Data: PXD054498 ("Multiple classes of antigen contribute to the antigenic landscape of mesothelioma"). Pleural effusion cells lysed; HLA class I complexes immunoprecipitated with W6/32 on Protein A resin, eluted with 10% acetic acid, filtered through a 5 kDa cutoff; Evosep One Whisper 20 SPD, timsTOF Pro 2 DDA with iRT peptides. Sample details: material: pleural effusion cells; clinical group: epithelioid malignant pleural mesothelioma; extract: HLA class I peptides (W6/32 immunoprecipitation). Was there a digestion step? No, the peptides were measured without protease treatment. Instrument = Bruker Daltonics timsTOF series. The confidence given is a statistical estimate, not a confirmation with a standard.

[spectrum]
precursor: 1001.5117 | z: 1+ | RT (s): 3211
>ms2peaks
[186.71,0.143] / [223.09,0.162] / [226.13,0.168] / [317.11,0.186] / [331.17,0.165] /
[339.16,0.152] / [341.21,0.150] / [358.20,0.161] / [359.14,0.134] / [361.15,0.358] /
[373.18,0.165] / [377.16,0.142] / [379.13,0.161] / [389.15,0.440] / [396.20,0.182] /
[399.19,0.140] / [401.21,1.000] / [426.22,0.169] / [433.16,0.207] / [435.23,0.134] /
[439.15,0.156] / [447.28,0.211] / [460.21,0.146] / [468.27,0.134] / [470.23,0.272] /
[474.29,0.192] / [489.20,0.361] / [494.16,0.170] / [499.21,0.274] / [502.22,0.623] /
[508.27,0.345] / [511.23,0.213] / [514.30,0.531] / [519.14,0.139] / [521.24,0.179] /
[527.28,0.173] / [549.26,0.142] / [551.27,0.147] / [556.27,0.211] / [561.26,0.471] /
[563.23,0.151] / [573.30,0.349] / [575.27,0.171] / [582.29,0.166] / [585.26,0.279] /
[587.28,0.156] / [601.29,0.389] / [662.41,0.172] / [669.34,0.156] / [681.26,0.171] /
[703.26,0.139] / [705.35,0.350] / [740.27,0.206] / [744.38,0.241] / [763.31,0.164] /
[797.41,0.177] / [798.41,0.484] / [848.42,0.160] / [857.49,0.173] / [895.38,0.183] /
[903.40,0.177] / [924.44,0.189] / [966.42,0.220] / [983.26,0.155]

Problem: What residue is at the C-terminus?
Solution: W, tryptophan.

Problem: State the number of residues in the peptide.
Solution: 9 residues in total.

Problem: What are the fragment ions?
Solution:
m/z 401.21: y3 +PVW
m/z 514.30: y4 +L
m/z 389.15: b4
m/z 601.29: b6 +VL
m/z 797.41: b8 +PV
m/z 361.15: a4
m/z 573.30: a6

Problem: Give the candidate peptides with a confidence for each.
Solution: MEGAVLPVW [98%]

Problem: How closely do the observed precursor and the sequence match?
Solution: The expected m/z is 1001.5125, making the error -0.8 ppm.

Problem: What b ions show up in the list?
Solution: b4, b6 and b8.

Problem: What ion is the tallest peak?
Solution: m/z 401.21 is labelled y3, which refers to the last 3 residues (PVW), charge 1+.